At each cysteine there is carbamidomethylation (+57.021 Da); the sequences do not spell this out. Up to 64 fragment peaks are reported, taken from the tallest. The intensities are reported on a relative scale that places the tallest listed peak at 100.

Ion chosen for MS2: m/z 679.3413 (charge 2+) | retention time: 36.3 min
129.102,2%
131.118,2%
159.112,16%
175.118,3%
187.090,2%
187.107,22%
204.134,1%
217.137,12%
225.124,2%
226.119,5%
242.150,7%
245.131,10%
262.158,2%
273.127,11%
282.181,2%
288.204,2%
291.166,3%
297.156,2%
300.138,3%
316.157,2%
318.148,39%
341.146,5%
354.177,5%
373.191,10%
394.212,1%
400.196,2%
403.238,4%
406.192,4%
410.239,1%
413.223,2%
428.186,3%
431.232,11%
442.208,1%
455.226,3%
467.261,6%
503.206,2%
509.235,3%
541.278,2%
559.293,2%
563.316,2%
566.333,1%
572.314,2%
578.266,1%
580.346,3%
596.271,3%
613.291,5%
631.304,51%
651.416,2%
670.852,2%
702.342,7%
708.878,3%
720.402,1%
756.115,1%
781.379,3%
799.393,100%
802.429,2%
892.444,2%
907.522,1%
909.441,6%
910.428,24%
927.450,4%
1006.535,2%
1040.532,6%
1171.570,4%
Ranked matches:
- SVMLQPAPQDSGK - 99%
Modified residues: none | Elemental formula: C57H96N16O20S | Theoretical neutral mass: 1356.6708 Da | Bonds covered: 9 of 12 | Taxon: Homo sapiens | Residues whose order the peaks leave open: S1-V2, P8-Q9, G12-K13
Peak labels:
129.102,2% "y_1-H2O"
131.118,2% "n/a"
159.112,16% "a_2"
175.118,3% "n/a"
187.090,2% "n/a"
187.107,22% "b_2"
204.134,1% "y_2"
217.137,12% "int ML-CO"
225.124,2% "n/a"
226.119,5% "int QP"
242.150,7% "int LQ"
245.131,10% "int ML"
262.158,2% "n/a"
273.127,11% "n/a"
282.181,2% "n/a"
288.204,2% "n/a"
291.166,3% "y_3"
297.156,2% "int QPA"
300.138,3% "b_3-H2O"
316.157,2% "y_6^2"
318.148,39% "b_3"
341.146,5% "int PQD"
354.177,5% "n/a"
373.191,10% "int MLQ"
394.212,1% "n/a"
400.196,2% "y_8^2"
403.238,4% "a_4"
406.192,4% "y_4"
410.239,1% "int LQPA"
413.223,2% "b_4-H2O"
428.186,3% "n/a"
431.232,11% "b_4"
442.208,1% "n/a"
455.226,3% "y_9-H2O^2"
467.261,6% "n/a"
503.206,2% "n/a"
509.235,3% "int PAPQD"
541.278,2% "b_5-H2O"
559.293,2% "b_5"
563.316,2% "n/a"
566.333,1% "n/a"
572.314,2% "n/a"
578.266,1% "n/a"
580.346,3% "n/a"
596.271,3% "int PAPQDS"
613.291,5% "y_6-H2O"
631.304,51% "y_6"
651.416,2% "n/a"
670.852,2% "n/a"
702.342,7% "y_7"
708.878,3% "n/a"
720.402,1% "n/a"
756.115,1% "n/a"
781.379,3% "y_8-H2O"
799.393,100% "y_8"
802.429,2% "n/a"
892.444,2% "n/a"
907.522,1% "n/a"
909.441,6% "y_9-H2O"
910.428,24% "y_9-NH3"
927.450,4% "y_9"
1006.535,2% "n/a"
1040.532,6% "y_10"
1171.570,4% "y_11"

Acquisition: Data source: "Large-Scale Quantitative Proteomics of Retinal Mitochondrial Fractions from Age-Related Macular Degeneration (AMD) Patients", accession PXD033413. Organism: Homo sapiens. The sample: material: retinal pigment epithelium, organelle-enriched fraction; clinical group: no AMD (Minnesota Grading System stage 1). Proteins were cut into peptides with trypsin. These spectra were measured on Orbitrap Fusion Lumos.